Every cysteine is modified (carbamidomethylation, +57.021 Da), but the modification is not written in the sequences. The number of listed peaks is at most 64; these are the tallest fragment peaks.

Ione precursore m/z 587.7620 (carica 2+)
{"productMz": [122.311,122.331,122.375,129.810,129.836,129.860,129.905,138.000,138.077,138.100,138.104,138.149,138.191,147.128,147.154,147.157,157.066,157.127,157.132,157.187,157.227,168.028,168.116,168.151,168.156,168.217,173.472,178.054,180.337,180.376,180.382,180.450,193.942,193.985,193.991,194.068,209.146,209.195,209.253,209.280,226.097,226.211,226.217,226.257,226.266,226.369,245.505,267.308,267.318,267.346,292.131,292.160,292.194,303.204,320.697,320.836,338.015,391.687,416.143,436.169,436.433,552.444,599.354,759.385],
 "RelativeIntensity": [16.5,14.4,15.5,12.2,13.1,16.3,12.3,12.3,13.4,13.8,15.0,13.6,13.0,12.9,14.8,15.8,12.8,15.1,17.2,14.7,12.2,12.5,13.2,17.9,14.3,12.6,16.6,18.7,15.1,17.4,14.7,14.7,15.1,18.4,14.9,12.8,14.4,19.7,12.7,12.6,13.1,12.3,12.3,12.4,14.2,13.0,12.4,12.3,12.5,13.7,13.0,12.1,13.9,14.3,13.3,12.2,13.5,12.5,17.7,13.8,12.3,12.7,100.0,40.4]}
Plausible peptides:
  GDNECPAQGVK - 30%
Annotated peaks:
303.204 y3+
599.354 y6+
759.385 y7+
416.143 b4+

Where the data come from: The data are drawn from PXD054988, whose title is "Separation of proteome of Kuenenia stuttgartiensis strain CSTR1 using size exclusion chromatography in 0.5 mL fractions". Derived from Candidatus Kuenenia stuttgartensis. The sample: run type: fraction series; strain: CSTR1; material: cell extract; extract: size exclusion fraction F4 (0.5 mL); fraction: F4. The protease used was trypsin. Acquired on Orbitrap Fusion with HCD.